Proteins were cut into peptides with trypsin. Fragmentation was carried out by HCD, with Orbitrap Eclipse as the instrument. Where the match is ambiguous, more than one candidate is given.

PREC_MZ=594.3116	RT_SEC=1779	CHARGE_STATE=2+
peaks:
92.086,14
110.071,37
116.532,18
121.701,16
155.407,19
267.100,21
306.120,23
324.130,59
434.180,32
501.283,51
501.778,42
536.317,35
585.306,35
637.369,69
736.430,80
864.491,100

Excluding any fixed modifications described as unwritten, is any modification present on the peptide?
No.

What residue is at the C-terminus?
The residue is arginine (R).

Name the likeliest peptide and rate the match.
EGHQVTLFTR
Estimated confidence: 99%

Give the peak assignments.
y4 = 536.317; y5 +T = 637.369; y6 +V = 736.430; y7 +Q = 864.491; y8(2+) +H = 501.283; b3 +EGH = 324.130; b3-H2O = 306.120; b4-H2O = 434.180; precursor-H2O(2+) = 585.306; immonium H = 110.071

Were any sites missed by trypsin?
The peptide contains none.

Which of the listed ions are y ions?
y4, y5, y6, y7 and y8.

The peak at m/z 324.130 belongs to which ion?
The peak at m/z 324.130 belongs to b3, i.e. the first 3 residues (EGH), charge 1+.

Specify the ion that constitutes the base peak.
The identity of the m/z 864.491 peak is y7: the last 7 residues (QVTLFTR), charge 1+.